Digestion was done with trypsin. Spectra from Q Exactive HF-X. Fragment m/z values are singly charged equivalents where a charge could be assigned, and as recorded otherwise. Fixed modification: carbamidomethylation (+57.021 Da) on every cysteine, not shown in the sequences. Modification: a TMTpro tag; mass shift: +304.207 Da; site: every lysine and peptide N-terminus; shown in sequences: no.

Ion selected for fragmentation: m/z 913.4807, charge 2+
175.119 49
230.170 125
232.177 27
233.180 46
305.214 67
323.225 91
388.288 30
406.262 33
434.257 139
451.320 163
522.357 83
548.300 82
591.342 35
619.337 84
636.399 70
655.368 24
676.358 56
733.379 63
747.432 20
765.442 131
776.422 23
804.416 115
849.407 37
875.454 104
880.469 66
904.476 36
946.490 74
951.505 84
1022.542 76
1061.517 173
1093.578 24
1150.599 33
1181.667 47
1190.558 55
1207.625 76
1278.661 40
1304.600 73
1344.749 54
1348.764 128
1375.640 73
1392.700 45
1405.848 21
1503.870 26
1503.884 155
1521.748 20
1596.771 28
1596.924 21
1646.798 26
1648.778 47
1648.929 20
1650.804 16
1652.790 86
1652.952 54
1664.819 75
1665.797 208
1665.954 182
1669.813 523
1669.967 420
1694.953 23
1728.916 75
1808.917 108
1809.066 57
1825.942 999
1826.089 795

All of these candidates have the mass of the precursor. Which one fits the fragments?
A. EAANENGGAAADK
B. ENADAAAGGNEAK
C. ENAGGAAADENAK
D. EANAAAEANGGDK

ENAGGAAADENAK, option C.

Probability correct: 99%
Fragment ions:
- 305.214: tag ion
- 406.262: a_1
- 434.257: b_1
- 451.320: y_1
- 522.357: y_2
- 548.300: b_2
- 591.342: a_3
- 619.337: b_3
- 636.399: y_3
- 676.358: b_4
- 733.379: b_5
- 747.432: y_4-H2O
- 765.442: y_4
- 776.422: a_6
- 804.416: b_6
- 875.454: b_7
- 880.469: y_5
- 904.476: precursor-H2O²⁺
- 946.490: b_8
- 951.505: y_6
- 1022.542: y_7
- 1061.517: b_9
- 1093.578: y_8
- 1150.599: y_9
- 1190.558: b_10
- 1207.625: y_10
- 1278.661: y_11
- 1304.600: b_11
- 1375.640: b_12
- 1392.700: y_12
- 1825.942: precursor